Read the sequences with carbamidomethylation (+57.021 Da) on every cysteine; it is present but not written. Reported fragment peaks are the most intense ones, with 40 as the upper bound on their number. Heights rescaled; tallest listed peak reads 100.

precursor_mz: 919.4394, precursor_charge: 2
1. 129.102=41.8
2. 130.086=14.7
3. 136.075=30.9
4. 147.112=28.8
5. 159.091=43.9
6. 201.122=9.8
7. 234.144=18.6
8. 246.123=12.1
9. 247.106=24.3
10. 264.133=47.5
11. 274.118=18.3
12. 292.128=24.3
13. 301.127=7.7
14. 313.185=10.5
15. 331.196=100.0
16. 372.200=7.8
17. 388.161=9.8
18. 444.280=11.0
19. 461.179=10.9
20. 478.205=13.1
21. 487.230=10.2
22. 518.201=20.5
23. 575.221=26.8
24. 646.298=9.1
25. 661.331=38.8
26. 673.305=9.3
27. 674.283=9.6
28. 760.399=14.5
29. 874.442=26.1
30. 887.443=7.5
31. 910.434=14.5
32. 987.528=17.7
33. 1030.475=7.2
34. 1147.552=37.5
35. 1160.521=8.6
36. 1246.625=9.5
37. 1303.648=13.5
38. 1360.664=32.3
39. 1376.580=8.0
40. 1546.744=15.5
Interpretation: QYWGGVCLNVGCIPSK [very high]
Modified residues: only the fixed ones; Precursor mass error: -0.5 ppm; Share of listed intensity explained: 89%; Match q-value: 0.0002
Peak identities:
129.102 → y1-18
130.086 → y1-17
136.075 → imm(Y)
147.112 → y1
159.091 → imm(W)
234.144 → y2
264.133 → a2
274.118 → b2-18
292.128 → b2
301.127 → WGG internal
313.185 → y3-18
331.196 → y3
388.161 → CLN internal
444.280 → y4
461.179 → b3-17
478.205 → b3
487.230 → VCLN internal
518.201 → b4-17
575.221 → b5-17
661.331 → y6
673.305 → b6-18
760.399 → y7
874.442 → y8
910.434 → parent-18^2
987.528 → y9
1147.552 → y10
1160.521 → b10-17
1246.625 → y11
1303.648 → y12
1360.664 → y13
1376.580 → b12-18
1546.744 → y14

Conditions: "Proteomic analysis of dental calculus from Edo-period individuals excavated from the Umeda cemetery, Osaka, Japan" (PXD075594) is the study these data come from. Sample details: organism: Homo sapiens; material: dental calculus (archaeological). Enzyme: trypsin. The measurements used Q Exactive Plus as the mass spectrometer and HCD for fragmentation.